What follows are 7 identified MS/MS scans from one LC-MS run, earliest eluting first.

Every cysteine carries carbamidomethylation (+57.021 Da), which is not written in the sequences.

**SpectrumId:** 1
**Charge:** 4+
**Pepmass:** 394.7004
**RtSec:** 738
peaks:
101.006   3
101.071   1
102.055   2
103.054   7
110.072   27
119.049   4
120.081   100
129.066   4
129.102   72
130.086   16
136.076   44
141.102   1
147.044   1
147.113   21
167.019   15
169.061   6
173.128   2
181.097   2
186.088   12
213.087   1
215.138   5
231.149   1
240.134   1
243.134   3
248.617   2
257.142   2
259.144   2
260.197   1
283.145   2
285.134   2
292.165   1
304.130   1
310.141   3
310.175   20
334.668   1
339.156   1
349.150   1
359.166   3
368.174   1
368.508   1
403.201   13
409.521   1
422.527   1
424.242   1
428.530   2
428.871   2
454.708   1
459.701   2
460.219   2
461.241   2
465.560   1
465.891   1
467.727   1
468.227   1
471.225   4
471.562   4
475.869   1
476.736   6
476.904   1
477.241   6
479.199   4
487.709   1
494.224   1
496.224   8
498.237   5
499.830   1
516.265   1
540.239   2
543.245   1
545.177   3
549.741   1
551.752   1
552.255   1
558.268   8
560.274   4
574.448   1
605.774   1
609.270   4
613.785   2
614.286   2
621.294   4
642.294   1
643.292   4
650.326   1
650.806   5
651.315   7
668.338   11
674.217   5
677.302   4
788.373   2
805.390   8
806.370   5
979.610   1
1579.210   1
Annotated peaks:
- Imm-Q, 101.071
- Imm-H, 110.072
- Imm-F, 120.081
- y1-H2O, 129.102
- y1-NH3, 130.086
- Imm-Y, 136.076
- y1, 147.113
- int GQ, 186.088
- int FH-CO, 257.142
- b2-NH3, 259.144
- int FH, 285.134
- y2-H2O, 292.165
- y2, 310.175
- y5²⁺, 334.668
- int GQY, 349.150
- int SRD, 359.166
- y6²⁺, 403.201
- y7-H2O²⁺, 467.727
- y7-NH3²⁺, 468.227
- y7²⁺, 476.736
- y11³⁺, 476.904
- int KGQY, 477.241
- int HSRD, 496.224
- b8²⁺, 498.237
- y8²⁺, 558.268
- y9-NH3²⁺, 613.785
- y9-NH3²⁺ isotope, 614.286
- y10-NH3²⁺, 642.294
- y5-H2O, 650.326
- y10²⁺, 650.806
- y5-NH3, 651.315
- y5, 668.338
- y6-NH3, 788.373
- y6, 805.390
Peptide call: FKGQYFHSRDYK, probability 0.99
Modifications: none
Molecular formula: C74H102N20O19
Calculated monoisotopic mass: 1574.7630 Da
Matched intensity: 73%
Bonds covered: 9 of 11
Protein: Flavin-containing monooxygenase 5 (FMO5, P49326)

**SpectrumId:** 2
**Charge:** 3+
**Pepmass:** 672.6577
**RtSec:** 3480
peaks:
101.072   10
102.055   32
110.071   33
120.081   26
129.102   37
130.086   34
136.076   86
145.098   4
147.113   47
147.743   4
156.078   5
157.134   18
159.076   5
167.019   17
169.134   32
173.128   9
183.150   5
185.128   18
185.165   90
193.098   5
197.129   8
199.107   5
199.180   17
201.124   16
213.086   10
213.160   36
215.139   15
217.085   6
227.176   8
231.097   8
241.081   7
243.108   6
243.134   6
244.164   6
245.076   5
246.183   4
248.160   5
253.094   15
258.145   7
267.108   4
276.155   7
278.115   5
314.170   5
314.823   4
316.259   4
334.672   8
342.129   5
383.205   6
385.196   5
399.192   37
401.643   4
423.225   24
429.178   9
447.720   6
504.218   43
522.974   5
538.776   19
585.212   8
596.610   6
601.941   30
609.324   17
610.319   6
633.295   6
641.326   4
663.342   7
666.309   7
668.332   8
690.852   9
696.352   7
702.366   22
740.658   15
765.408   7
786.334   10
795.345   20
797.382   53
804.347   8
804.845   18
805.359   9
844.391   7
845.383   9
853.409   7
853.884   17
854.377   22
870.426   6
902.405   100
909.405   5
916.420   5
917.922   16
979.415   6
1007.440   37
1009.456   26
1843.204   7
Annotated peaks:
- Imm-Q, 101.072
- Imm-E, 102.055
- Imm-F, 120.081
- y1-H2O, 129.102
- y1-NH3, 130.086
- y1, 147.113
- a2, 185.165
- b2, 213.160
- y2-H2O, 258.145
- y2, 276.155
- int EPD, 342.129
- y3, 423.225
- y8²⁺, 504.218
- int PDEQD, 585.212
- y15³⁺, 601.941
- y5, 666.309
- int PVERN[+0.9840]A, 668.332
- y6, 795.345
- b14²⁺, 797.382
- y13²⁺, 804.347
- y14²⁺, 853.884
- y15²⁺, 902.405
- y8, 1007.440
Peptide call: LVPVERN[+0.9840]AEPDEQDFEK, probability 0.99
Modifications: deamidation on N7
Molecular formula: C87H134N22O33
Calculated monoisotopic mass: 2014.9484 Da
Matched intensity: 47%
Bonds covered: 9 of 16
Protein: Elongin-A (ELOA, Q14241)

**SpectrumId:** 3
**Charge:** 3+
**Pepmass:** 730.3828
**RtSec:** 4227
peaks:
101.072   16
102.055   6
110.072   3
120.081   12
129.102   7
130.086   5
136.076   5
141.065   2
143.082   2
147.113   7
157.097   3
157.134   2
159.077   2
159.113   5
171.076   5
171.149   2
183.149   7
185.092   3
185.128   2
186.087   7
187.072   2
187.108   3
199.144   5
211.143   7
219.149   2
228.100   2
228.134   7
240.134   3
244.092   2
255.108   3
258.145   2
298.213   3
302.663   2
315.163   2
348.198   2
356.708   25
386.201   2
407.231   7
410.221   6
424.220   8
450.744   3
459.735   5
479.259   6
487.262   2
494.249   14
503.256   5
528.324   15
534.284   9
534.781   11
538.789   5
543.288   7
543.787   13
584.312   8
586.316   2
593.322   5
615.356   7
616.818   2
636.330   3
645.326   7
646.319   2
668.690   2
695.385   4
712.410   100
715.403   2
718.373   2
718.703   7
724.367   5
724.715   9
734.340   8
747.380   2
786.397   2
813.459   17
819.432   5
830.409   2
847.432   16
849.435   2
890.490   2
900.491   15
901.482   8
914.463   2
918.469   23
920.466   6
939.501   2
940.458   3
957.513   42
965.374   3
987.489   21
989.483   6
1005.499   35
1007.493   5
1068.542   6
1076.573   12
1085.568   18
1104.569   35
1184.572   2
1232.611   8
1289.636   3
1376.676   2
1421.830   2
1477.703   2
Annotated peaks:
- Imm-Q, 101.072
- Imm-E, 102.055
- y1-H2O, 129.102
- y1-NH3, 130.086
- Imm-Y, 136.076
- y1, 147.113
- int PS-CO, 157.097
- int IA-CO, 157.134
- a2, 159.077
- int SV-CO, 159.113
- int PS, 185.092
- int IA, 185.128
- int QG, 186.087
- b2, 187.072
- int SV, 187.108
- int VQ, 228.134
- a3, 258.145
- int SVQ, 315.163
- y6-NH3²⁺, 348.198
- y6²⁺, 356.708
- int ASVQ, 386.201
- y7²⁺, 407.231
- b7²⁺, 424.220
- y8²⁺, 450.744
- b8²⁺, 459.735
- y9²⁺, 479.259
- b9-H2O²⁺, 494.249
- b9²⁺, 503.256
- y4, 528.324
- y10-H2O²⁺, 534.284
- y10-NH3²⁺, 534.781
- y10²⁺, 543.288
- b10-H2O²⁺, 543.787
- y11-NH3²⁺, 584.312
- y5, 615.356
- b11²⁺, 616.818
- y12²⁺, 636.330
- b12²⁺, 645.326
- y6-NH3, 695.385
- y6, 712.410
- precursor-H2O³⁺, 724.367
- precursor-NH3³⁺, 724.715
- b6, 734.340
- y7, 813.459
- a7, 819.432
- b7-NH3, 830.409
- b7, 847.432
- y8, 900.491
- b8, 918.469
- y9-H2O, 939.501
- y9, 957.513
- b9-H2O, 987.489
- b9, 1005.499
- y10-NH3, 1068.542
- a10, 1076.573
- y10, 1085.568
- b10, 1104.569
- b11, 1232.611
- b12, 1289.636
- b13, 1376.676
- b14, 1477.703
Peptide call: ADVERYIASVQGSTPSPRQK, probability 0.99
Modifications: none
Molecular formula: C93H153N29O32
Calculated monoisotopic mass: 2188.1236 Da
Matched intensity: 82%
Bonds covered: 13 of 19
Protein: E3 SUMO-protein ligase RanBP2 (RANBP2, P49792)

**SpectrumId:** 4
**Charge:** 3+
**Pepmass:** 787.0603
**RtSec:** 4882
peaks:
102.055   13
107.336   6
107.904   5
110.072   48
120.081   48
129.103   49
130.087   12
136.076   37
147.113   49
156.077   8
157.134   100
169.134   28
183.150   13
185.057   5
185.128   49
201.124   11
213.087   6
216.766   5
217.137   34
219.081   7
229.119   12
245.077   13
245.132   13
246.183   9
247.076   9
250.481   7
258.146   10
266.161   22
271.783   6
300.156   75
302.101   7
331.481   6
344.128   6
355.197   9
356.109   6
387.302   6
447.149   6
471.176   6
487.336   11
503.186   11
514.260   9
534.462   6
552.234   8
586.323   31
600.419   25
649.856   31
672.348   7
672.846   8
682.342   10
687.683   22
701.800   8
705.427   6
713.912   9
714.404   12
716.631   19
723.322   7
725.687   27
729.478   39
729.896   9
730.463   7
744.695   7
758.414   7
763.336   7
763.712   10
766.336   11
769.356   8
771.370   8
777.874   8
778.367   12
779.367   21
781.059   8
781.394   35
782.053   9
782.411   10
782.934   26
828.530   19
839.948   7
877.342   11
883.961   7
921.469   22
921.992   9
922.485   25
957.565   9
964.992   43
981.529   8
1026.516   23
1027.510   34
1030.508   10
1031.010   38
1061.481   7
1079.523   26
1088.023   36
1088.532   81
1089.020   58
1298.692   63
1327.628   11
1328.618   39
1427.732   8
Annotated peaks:
- Imm-E, 102.055
- Imm-H, 110.072
- y1-H2O, 129.103
- y1-NH3, 130.087
- Imm-Y, 136.076
- y1, 147.113
- a2, 157.134
- b2, 185.128
- int LD-CO, 201.124
- int MS, 219.081
- int LD, 229.119
- int ED, 245.077
- int DM, 247.076
- int HK, 266.161
- b3, 300.156
- int KPE, 355.197
- int PEDE, 471.176
- y4, 487.336
- int SYDH, 503.186
- y5, 600.419
- y11²⁺, 649.856
- b12²⁺, 701.800
- y18³⁺, 725.687
- precursor-H2O³⁺, 781.059
- precursor-NH3³⁺, 781.394
- y7, 828.530
- y14²⁺, 839.948
- y15²⁺, 921.469
- y8, 957.565
- y16²⁺, 964.992
- y17²⁺, 1030.508
- b9, 1061.481
- y18-NH3²⁺, 1079.523
- y18²⁺, 1088.023
- y18²⁺ isotope, 1088.532
- y11, 1298.692
Peptide call: ALDMSYDHKPEDEVELARIK, probability 0.99
Modifications: none
Molecular formula: C102H163N27O35S
Calculated monoisotopic mass: 2358.1526 Da
Matched intensity: 53%
Bonds covered: 11 of 19
Protein: Protein phosphatase 1G (PPM1G, O15355)

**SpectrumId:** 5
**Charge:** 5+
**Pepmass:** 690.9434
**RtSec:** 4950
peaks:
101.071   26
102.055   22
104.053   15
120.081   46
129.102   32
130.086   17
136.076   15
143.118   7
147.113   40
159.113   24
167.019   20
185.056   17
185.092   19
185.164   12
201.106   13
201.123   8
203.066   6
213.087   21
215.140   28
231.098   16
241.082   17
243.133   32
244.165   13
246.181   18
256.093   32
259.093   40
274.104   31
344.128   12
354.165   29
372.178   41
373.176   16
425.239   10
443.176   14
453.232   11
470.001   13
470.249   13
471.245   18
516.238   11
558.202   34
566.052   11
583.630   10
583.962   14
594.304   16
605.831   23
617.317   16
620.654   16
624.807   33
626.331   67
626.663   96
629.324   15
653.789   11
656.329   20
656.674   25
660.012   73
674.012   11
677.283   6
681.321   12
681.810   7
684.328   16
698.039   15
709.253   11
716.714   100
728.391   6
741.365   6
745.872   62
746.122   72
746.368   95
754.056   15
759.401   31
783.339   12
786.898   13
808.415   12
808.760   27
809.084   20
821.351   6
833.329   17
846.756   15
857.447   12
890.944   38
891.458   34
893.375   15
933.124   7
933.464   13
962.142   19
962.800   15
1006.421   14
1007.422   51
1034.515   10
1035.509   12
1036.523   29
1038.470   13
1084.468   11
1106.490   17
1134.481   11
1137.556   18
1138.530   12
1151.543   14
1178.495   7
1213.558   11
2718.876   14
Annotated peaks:
- Imm-Q, 101.071
- a1, 102.055
- Imm-F, 120.081
- y1-H2O, 129.102
- y1-NH3, 130.086
- y1, 147.113
- a2, 231.098
- b2-H2O, 241.082
- y2, 244.165
- b2, 259.093
- b3-H2O, 354.165
- b3, 372.178
- int PSEE, 443.176
- b4-H2O, 453.232
- b4, 471.245
- int PSEED, 558.202
- y18³⁺, 626.331
- y18³⁺ isotope, 626.663
- y19³⁺, 660.012
- y21³⁺, 716.714
- y22³⁺, 759.401
Peptide call: EELVPSEEDFQGITPGAQGPSSRGREPEARPK, probability 0.90
Modifications: none
Molecular formula: C146H232N44O53
Calculated monoisotopic mass: 3449.6811 Da
Matched intensity: 35%
Bonds covered: 9 of 31
Protein: E3 ubiquitin-protein ligase BRE1B (RNF40, O75150)

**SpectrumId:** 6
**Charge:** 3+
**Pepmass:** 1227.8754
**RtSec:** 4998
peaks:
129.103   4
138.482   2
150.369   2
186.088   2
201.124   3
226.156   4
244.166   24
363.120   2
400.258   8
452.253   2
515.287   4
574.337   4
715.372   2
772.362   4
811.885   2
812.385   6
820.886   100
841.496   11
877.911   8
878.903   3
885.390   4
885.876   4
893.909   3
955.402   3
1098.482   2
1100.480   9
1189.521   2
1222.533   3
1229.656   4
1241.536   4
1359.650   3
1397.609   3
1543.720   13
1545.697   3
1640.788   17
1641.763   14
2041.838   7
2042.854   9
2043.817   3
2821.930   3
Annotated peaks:
- y1-H2O, 129.103
- int NA, 186.088
- a2, 201.124
- y2-H2O, 226.156
- y2, 244.166
- y4, 400.258
- int PPSGI, 452.253
- y5, 515.287
- y7, 715.372
- y15²⁺, 772.362
- y16-H2O²⁺, 811.885
- y16-NH3²⁺, 812.385
- y16²⁺, 820.886
- y17²⁺, 877.911
- b15²⁺, 885.390
- b17-H2O²⁺, 955.402
- b9, 1100.480
- y11, 1189.521
- y13, 1359.650
- y15, 1543.720
- y16, 1640.788
- b18, 2041.838
- b18 isotope, 2042.854
Peptide call: DLDENEVERPEEENASANPPSGIEDETAEN[+0.9840]GVPK, probability 0.90
Modifications: deamidation on N30
Molecular formula: C150H233N41O67
Calculated monoisotopic mass: 3680.6085 Da
Matched intensity: 78%
Bonds covered: 11 of 33
Protein: Pre-mRNA 3'-end-processing factor FIP1 (FIP1L1, Q6UN15)

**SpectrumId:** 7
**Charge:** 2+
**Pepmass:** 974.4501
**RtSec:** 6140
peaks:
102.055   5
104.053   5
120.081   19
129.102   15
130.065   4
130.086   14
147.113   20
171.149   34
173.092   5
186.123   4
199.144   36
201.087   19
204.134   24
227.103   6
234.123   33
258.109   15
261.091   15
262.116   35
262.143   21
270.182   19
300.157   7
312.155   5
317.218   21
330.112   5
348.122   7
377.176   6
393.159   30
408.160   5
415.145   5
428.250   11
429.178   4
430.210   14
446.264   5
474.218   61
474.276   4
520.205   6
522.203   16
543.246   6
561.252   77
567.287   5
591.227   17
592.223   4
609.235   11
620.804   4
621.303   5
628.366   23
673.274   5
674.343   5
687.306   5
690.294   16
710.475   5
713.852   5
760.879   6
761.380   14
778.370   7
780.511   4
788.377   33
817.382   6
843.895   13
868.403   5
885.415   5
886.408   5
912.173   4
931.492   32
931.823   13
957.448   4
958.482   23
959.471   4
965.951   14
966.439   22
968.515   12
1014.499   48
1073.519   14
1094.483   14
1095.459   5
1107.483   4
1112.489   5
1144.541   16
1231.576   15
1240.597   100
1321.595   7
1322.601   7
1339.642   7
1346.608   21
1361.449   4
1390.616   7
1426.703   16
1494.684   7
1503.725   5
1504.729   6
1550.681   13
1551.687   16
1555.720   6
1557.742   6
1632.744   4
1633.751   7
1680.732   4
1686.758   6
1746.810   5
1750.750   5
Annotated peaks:
- Imm-E, 102.055
- Imm-M, 104.053
- Imm-F, 120.081
- y1-H2O, 129.102
- y1-NH3, 130.086
- y1, 147.113
- a2, 234.123
- b2, 262.116
- y2, 262.143
- int MES-H2O, 330.112
- int MES, 348.122
- b3, 393.159
- int FME, 408.160
- y3-H2O, 430.210
- b4, 522.203
- int PRPSE, 567.287
- b5-H2O, 591.227
- b5, 609.235
- y10²⁺, 620.804
- y10²⁺ isotope, 621.303
- b6-H2O, 690.294
- y12²⁺, 713.852
- y13²⁺, 778.370
- b14²⁺, 843.895
- precursor-NH3²⁺, 965.951
- y8, 1014.499
- y10, 1240.597
- y11, 1339.642
- y12, 1426.703
- y13, 1555.720
- b14, 1686.758
Peptide call: NFMESVPEPRPSEWDK, probability 0.99
Modifications: none
Molecular formula: C86H126N22O28S
Calculated monoisotopic mass: 1946.8833 Da
Matched intensity: 38%
Bonds covered: 8 of 15
Protein: Protein 4.1 (EPB41, P11171)

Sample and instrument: Taxonomy: Homo sapiens. Conditions of this sample: method: Q Exactive, LC-MS/MS. Protease used: trypsin. Fragmentation mode: HCD.